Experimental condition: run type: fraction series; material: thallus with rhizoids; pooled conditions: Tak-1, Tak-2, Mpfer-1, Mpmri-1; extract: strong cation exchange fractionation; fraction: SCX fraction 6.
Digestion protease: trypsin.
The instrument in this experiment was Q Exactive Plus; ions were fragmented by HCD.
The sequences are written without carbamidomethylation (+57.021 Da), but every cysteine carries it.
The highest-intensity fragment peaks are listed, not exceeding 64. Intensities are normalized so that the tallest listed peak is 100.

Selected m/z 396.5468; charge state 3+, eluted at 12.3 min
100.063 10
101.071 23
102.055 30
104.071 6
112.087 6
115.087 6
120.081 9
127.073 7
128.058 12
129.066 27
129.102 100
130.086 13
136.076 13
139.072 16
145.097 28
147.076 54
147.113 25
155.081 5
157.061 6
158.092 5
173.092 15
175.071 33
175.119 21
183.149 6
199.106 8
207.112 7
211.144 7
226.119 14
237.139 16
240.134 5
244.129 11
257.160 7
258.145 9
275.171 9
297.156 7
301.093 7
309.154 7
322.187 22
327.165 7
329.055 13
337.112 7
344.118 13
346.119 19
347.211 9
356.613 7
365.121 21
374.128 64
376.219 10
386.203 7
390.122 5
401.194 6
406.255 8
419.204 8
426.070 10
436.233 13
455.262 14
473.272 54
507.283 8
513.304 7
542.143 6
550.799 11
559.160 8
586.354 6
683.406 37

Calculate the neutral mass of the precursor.
1186.619 Da, i.e. (m/z − 1.00728) × 3.

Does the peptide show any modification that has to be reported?
No modification to report.

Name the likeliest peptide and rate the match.
SSSDKPLPTQK, 0.99

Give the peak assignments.
y(1) at 147.11, y(2) at 275.17, y(3) at 376.22, y(4) at 473.27, y(4)++ at 237.14, y(5) at 586.35, y(6) at 683.41, y(7)++ at 406.26, y(9)++ at 507.28, y(10)++ at 550.80, b(2) at 175.07, y(1)-H2O at 129.10, y(1)-NH3 at 130.09, y(2)-H2O at 257.16, y(2)-NH3 at 258.15, y(4)-H2O at 455.26, b(2)-H2O at 157.06, a(2) at 147.08, PTQ-H2O internal at 309.15, PTQ internal at 327.17, Imm-Q at 101.07

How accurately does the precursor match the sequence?
Theory gives m/z 396.5471; the error is then -0.7 ppm.